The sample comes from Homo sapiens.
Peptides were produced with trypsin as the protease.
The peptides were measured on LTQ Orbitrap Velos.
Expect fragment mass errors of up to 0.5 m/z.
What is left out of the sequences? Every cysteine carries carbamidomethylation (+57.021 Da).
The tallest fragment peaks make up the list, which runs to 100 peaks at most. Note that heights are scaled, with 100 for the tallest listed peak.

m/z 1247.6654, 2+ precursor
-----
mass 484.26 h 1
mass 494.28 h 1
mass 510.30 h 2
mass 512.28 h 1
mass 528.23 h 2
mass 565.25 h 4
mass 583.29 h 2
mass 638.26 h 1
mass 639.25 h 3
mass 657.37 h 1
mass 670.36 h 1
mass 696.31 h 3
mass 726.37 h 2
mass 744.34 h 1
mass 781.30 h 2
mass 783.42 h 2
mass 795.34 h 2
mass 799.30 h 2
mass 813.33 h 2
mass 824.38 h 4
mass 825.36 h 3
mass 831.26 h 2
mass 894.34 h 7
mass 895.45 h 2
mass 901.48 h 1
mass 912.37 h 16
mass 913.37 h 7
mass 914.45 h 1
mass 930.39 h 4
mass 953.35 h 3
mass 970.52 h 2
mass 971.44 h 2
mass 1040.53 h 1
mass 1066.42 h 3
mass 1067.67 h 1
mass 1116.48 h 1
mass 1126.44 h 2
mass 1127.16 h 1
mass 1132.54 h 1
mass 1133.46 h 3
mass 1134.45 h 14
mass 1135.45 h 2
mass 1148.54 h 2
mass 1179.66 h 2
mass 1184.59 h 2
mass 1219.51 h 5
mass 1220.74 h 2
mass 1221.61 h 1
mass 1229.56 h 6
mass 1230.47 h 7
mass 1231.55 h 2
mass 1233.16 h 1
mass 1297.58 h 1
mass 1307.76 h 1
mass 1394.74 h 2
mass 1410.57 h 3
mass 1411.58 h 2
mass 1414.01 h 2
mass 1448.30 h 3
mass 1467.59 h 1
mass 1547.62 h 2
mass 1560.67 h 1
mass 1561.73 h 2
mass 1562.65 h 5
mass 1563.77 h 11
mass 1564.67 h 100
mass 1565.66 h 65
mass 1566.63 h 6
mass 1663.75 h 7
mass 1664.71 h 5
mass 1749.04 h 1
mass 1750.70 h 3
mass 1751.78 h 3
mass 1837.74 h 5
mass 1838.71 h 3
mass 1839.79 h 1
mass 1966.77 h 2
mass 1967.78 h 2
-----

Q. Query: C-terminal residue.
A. That is lysine (K).

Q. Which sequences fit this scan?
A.
1. EITAIESSVPCQLLESVLQELK[Label:13C(6)15N(2)] (confidence 99%)

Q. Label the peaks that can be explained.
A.
638.26	y_5
639.25	b_6-H2O
824.38	y_7
912.37	b_9-H2O
913.37	b_9-H2O M+1
930.39	b_9
953.35	y_8
1066.42	y_9
1410.57	b_13-H2O
1547.62	y_13-NH3
1564.67	y_13
1565.66	y_13 M+1
1663.75	y_14
1664.71	y_14 M+1
1750.70	y_15
1751.78	y_15 M+1
1837.74	y_16
1966.77	y_17
1967.78	y_17 M+1

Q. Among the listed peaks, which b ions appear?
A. b9.

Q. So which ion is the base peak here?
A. The annotation at m/z 1564.67 is y_13, which stands for the last 13 residues (PCQLLESVLQELK), charge 1+.

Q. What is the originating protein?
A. Nuclear pore complex protein Nup155 (NUP155, O75694), residues 694 to 715.

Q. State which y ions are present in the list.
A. y5, y7, y8, y9, y13, y14, y15, y16 and y17.